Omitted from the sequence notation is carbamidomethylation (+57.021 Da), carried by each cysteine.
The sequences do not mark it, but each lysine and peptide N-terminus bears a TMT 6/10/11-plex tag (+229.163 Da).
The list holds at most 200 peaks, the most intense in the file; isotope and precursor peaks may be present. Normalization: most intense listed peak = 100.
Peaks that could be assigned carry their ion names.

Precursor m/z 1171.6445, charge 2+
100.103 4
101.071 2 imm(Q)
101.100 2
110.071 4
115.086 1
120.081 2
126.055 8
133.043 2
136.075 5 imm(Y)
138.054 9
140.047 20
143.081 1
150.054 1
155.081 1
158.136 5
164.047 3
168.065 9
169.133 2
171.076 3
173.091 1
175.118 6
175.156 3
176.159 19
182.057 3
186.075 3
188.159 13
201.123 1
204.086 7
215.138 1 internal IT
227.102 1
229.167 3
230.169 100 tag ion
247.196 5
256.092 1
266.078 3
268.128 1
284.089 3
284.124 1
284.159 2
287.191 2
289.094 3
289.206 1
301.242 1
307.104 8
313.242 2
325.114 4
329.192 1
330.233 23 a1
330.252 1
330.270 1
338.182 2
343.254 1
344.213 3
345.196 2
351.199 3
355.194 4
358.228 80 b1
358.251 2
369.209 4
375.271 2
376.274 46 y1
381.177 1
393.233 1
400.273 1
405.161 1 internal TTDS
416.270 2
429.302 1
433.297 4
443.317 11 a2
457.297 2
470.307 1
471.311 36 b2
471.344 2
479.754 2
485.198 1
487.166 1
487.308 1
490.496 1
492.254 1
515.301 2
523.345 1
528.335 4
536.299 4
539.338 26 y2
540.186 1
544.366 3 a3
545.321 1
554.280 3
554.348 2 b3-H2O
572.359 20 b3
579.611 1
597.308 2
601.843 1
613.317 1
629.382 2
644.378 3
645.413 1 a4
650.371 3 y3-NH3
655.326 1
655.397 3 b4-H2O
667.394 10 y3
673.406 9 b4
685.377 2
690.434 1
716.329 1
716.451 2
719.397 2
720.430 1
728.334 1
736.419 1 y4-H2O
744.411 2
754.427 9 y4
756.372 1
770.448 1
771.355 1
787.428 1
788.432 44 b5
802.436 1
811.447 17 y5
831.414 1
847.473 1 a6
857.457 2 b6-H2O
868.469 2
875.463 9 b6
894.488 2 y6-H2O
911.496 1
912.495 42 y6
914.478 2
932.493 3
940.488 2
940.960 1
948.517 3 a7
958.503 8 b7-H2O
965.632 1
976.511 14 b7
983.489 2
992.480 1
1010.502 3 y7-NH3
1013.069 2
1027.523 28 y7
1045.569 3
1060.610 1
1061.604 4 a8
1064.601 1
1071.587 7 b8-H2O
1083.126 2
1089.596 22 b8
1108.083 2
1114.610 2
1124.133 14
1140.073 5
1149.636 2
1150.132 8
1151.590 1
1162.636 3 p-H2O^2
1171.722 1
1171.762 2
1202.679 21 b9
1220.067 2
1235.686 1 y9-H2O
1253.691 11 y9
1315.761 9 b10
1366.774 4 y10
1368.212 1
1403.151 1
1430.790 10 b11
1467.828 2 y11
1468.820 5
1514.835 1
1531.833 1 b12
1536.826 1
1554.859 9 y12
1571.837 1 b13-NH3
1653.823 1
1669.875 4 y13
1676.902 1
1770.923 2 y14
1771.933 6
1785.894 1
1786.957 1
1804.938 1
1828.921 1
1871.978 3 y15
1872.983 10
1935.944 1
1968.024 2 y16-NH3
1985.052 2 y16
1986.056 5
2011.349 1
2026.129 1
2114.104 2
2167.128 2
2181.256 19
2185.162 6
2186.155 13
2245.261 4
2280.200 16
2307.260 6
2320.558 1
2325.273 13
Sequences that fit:
- QITTDSTLLIDTGSQYK (99%)
Calculated mass: 2341.2783 Da; Share of listed intensity explained: 60%; Bond coverage: 16 of 16; Protein match: Uncharacterized protein (NEMVEDRAFT_v1g116167, A7SF58); Protein positions: 387-403; Taxon: Nematostella vectensis; Precursor neutral mass: 2341.274 Da; Order not fixed by the main ion series: none

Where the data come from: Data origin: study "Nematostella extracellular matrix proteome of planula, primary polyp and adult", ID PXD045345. Source organism: Nematostella vectensis. Mesoglea decellularized with N-lauryl-sarcosinate and water washes; proteins solubilized in 1 M DTT at 90 °C, TCA precipitated, SP3 trypsin digestion, TMT10plex labelling pooled as TMT9plex, offline high pH RP fractionation, LC-MS/MS on Q Exactive. Sample conditions: material: decellularized mesoglea (extracellular matrix). Protease: trypsin. The instrument in this experiment was Q Exactive.